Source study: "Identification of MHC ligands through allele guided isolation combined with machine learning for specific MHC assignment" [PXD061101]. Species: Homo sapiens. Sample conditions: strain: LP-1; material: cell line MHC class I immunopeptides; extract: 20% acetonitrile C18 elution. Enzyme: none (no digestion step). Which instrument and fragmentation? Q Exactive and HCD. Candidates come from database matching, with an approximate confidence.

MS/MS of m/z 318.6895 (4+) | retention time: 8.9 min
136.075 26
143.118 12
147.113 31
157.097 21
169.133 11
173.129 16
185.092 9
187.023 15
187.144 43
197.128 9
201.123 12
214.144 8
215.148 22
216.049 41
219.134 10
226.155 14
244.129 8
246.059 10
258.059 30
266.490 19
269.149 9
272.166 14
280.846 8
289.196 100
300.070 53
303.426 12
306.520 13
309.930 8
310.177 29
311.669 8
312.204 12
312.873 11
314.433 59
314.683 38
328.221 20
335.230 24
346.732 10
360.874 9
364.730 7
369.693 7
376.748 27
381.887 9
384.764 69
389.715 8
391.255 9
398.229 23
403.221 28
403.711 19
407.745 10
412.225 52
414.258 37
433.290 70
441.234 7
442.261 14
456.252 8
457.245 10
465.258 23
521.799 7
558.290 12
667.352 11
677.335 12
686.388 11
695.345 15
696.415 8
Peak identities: y1 at 147.11; y2 at 310.18; y3 at 457.25; y4 at 558.29; y5 at 686.39; y6++ at 407.75; y6+++ at 272.17; y7++ at 465.26; y8++ at 521.80; y9+++ at 381.89; y7-H2O++ at 456.25; b4-NH3 at 441.23; p-NH3++++ at 314.43; imm Y at 136.08; p-NH3++++ iso1 at 314.68
Top candidate: KTIDKKTFYK (confidence 0.99)
PTMs: none; Formula: C60H98N14O16; Theoretical neutral mass: 1270.7285 Da; Backbone bonds with an ion: 9 of 9; Residues the ladder does not order: none